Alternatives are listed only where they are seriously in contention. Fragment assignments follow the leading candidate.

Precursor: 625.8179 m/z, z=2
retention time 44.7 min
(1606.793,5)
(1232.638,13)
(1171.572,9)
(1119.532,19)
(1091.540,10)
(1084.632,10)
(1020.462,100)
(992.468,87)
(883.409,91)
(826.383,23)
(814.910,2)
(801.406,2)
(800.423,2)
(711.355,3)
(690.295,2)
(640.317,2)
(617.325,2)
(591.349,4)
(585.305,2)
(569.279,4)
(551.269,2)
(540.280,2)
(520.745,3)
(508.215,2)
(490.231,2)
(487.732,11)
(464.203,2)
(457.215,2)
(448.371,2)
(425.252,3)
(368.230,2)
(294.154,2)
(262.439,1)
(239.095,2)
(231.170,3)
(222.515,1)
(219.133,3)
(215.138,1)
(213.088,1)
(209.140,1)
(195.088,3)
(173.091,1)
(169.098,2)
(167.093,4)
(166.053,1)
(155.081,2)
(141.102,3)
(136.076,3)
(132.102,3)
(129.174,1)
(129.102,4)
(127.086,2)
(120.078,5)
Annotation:
132.102  y1 +L
231.170  y2 +V
368.230  y3 +H
425.252  y4 +G
540.280  y5 +D
640.317  b6
711.355  b7 +A
826.383  b8 +D
883.409  b9 +G
1020.462  b10 +H
1119.532  b11 +V
551.269  b11-H2O++
992.468  a10
1091.540  a11
167.093  internal GH-CO
195.088  internal GH
294.154  internal GHV
120.078  immonium F
Candidate sequences: {"(pyro)-QPRGAFADGHVL": "98%"}
Mods: cyclisation to pyroglutamate on the N-terminus; Monoisotopic mass: 1249.6204 Da; Matched intensity: 77%; Cleavages seen: 6 of 11; Organism: Homo sapiens; Observed mass: 1249.621 Da; Residues whose order the peaks leave open: Q1-F6

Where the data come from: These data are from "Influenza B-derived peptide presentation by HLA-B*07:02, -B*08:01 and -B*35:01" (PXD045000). This one is from Homo sapiens. Sample details: strain: C1R.B*07:02; material: B-lymphoblastoid cells; genotype: transfected with HLA-B*07:02; treatment: uninfected; extract: HLA class I peptides immunopurified with W6/32 antibody; fraction: pool 8. No protease step here; the peptides were measured undigested. Spectra were acquired on Q Exactive.